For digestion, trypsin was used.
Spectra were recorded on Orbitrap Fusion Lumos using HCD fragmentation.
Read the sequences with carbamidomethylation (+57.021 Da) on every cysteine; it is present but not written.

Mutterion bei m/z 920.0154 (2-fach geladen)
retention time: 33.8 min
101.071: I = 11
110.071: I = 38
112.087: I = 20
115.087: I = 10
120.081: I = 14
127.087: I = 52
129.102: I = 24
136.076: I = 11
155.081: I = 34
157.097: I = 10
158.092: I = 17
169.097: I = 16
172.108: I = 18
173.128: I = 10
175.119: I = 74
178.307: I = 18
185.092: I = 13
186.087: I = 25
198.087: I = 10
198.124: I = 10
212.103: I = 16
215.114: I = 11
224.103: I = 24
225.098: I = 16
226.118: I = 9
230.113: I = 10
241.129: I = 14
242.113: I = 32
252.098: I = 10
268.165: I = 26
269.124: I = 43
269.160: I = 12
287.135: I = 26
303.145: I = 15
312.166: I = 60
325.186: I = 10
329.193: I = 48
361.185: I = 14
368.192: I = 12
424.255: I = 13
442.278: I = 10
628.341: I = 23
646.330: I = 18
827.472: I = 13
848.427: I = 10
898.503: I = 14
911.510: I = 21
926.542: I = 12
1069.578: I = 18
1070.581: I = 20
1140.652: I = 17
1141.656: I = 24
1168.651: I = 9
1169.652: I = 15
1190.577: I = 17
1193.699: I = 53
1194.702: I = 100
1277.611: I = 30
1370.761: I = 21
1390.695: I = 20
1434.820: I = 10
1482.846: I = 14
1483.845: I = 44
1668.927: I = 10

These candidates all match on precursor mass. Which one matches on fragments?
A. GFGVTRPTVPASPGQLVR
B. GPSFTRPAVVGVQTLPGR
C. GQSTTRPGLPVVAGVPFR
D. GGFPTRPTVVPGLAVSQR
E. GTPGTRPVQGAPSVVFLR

The answer is B.

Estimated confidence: near certain
Peak labels:
101.071 → immonium Q
112.087 → immonium R-NH3
120.081 → immonium F
127.087 → a2
155.081 → b2
158.092 → y1-NH3
175.119 → y1
215.114 → y2-NH3
224.103 → b3-H2O
242.113 → b3
268.165 → PAV internal
312.166 → y3-NH3
329.193 → y3
424.255 → PAVVG internal
442.278 → y4
646.330 → b6
827.472 → y8
911.510 → parent-NH3²⁺
926.542 → y9
1069.578 → b11
1070.581 → b11 iso1
1140.652 → a12
1168.651 → b12
1193.699 → y12